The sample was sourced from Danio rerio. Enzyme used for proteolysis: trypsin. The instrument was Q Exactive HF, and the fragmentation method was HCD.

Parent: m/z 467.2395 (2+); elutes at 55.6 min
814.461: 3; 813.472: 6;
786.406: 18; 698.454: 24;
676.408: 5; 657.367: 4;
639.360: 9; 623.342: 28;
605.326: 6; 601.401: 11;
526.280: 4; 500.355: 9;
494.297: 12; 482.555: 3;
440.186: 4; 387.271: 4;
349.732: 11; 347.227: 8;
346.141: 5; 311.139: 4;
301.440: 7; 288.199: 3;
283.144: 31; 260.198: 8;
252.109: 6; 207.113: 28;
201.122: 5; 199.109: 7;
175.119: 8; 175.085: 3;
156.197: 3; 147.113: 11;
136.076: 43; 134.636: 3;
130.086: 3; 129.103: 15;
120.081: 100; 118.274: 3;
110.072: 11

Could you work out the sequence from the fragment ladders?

The precursor m/z of 467.2395 at charge 2+ translates to a neutral mass of 932.464 Da.

The y ions, taken from the C-terminus, build up from water plus a proton (19.018):
y1 147.113: +128.095 = K
y2 260.198: +113.085 = L/I
y3 347.227: +87.029 = S
y4 494.297: +147.070 = F
y5 623.342: +129.045 = E
y6 786.406: +163.064 = Y
From the end of the y ladder to the whole peptide (MH+): 147.07 = F

Series: b; read from: N-terminus; start: a proton (1.007):
b2 311.139: +310.132 = maybe F + Y; order not shown
b3 440.186: +129.047 = E

The sequence assigned to this spectrum is FYEFSLK, and its computed mass is 932.464 Da. Caveat: nothing in these steps tells L from I.

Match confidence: 0.99
Peak identities: 120.08 (immonium F) | 129.10 (y1-H2O) | 130.09 (y1-NH3) | 136.08 (immonium Y) | 147.11 (y1) | 201.12 (int. SL) | 260.20 (y2) | 283.14 (a2) | 311.14 (b2) | 347.23 (y3) | 440.19 (b3) | 494.30 (y4) | 605.33 (y5-H2O) | 623.34 (y5) | 786.41 (y6)